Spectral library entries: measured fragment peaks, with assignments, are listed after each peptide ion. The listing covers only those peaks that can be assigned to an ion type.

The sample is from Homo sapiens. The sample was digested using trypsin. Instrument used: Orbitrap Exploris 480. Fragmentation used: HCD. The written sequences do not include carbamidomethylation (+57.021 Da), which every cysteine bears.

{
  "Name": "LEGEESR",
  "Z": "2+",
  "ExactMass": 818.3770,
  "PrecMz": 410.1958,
  "mzs": [112.087,158.093,159.077,169.061,175.119,187.072,215.139,241.081,243.134,245.124,259.094,262.151,298.103,300.158,316.113,373.183,374.167,391.194,520.237,559.248,560.236,577.258,688.290,706.300],
  "intensities": [2,4,1,2,9,5,54,2,14,5,1,26,2,1,2,1,2,11,4,2,3,100,14,55],
  "ion": ["immonium R-NH3","y1-NH3","internal EG-CO","internal EG-H2O","y1","internal EG","a2","internal EE-H2O","b2","y2-NH3","internal EE","y2","internal EGE-H2O","b3","internal EGE","y3-H2O","y3-NH3","y3","y4","y5-H2O","y5-NH3","y5","y6-H2O","y6"]
}
Reliability: 0.99

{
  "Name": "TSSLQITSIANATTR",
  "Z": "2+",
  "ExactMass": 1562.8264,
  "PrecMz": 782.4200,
  "mzs": [161.092,171.076,173.129,175.119,189.087,201.123,242.151,258.108,276.118,311.169,329.182,361.210,371.192,377.215,389.203,499.250,517.262,562.294,633.332,746.415,833.446,934.491,1047.576,1158.616,1175.640,1288.713],
  "intensities": [4,5,9,7,6,7,8,30,14,6,8,6,15,4,6,10,10,9,26,14,39,100,61,8,38,4],
  "ion": ["a2","b2-H2O","internal SL-CO","y1","b2","internal SL","internal LQ","b3-H2O","b3","internal SLQ-H2O","internal SLQ","a4","b4-H2O","y3","b4","b5-H2O","b5","y5","y6","y7","y8","y9","y10","y11-NH3","y11","y12"]
}
Reliability: 0.99

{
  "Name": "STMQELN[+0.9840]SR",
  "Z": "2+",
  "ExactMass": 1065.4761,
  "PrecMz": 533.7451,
  "mzs": [158.093,161.092,171.077,175.120,189.087,258.108,260.106,262.150,302.117,365.179,377.176,490.261,601.290,619.303,729.348,730.332,747.361,878.403],
  "intensities": [5,31,17,15,33,5,22,100,15,8,20,33,7,70,10,36,75,65],
  "ion": ["y1-NH3","a2","b2-H2O","y1","b2","internal QE","internal MQ","y2","b3-H2O","y6-H2O²⁺","y3","y4","y5-H2O","y5","y6-H2O","y6-NH3","y6","y7"]
}
Reliability: 0.99

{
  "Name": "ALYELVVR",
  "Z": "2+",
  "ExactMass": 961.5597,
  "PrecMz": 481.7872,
  "mzs": [136.076,157.133,175.119,185.129,265.119,274.188,293.114,373.259,406.195,486.339,615.382,778.444],
  "intensities": [65,74,25,16,15,6,16,9,10,44,49,100],
  "ion": ["immonium Y","a2","y1","b2","internal YE-CO","y2","internal YE","y3","internal LYE","y4","y5","y6"]
}
Reliability: 0.99

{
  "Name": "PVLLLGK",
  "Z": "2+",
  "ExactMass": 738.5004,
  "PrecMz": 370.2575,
  "mzs": [129.102,130.086,147.113,169.133,185.165,186.124,197.128,199.180,204.134,213.161,227.175,310.212,317.219,326.244,423.297,430.303,543.386,642.451],
  "intensities": [23,12,19,100,3,10,38,14,45,6,22,19,46,14,8,20,53,31],
  "ion": ["y1-H2O","y1-NH3","y1","a2","internal VL-CO","y2-H2O","b2","internal LL-CO","y2","internal VL","internal LL","b3","y3","internal VLL","b4","y4","y5","y6"]
}
Reliability: 0.99